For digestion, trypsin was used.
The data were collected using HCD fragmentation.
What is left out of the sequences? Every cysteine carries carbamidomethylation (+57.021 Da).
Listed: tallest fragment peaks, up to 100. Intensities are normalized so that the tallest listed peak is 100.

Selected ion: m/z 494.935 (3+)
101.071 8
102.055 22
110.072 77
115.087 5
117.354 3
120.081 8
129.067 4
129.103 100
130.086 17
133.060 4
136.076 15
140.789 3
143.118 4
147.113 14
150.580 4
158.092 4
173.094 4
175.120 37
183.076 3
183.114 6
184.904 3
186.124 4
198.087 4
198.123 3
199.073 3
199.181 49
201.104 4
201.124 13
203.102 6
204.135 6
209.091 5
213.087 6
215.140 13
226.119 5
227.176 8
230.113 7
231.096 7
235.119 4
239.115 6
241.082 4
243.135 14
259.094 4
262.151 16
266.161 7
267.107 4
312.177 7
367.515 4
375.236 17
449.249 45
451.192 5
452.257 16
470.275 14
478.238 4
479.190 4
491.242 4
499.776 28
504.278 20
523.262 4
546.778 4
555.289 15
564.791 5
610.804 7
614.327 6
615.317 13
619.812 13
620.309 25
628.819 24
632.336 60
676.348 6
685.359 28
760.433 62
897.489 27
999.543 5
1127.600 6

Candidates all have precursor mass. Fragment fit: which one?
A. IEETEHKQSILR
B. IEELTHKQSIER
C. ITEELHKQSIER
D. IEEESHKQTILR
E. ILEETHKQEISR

ILEETHKQEISR, choice E. Count of matched b and y ions: 3 for A, 9 for B, 8 for C, 4 for D and 12 for E.

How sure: almost certain
Interpreted peaks: y1 at 175.120, y2 at 262.151, y3 at 375.236, y4 at 504.278, y5 at 632.336, y6 at 760.433, y7 at 897.489, y7++ at 449.249, y8++ at 499.776, y10++ at 628.819, y11++ at 685.359, b2 at 227.176, y1-NH3 at 158.092, y5-H2O at 614.327, y5-NH3 at 615.317, y9-H2O++ at 555.289, y10-H2O++ at 619.812, y10-NH3++ at 620.309, y11-H2O++ at 676.348, a2 at 199.181, internal-IS-H2O at 183.114, internal-IS at 201.124, internal-ET-CO at 203.102, internal-ET-H2O at 213.087, internal-LE-CO at 215.140, internal-ET at 231.096, internal-TH at 239.115, internal-EE-H2O at 241.082, internal-LE at 243.135, internal-EE at 259.094, internal-HK at 266.161, internal-HKQE at 523.262, imm Q at 101.071, imm E at 102.055, imm H at 110.072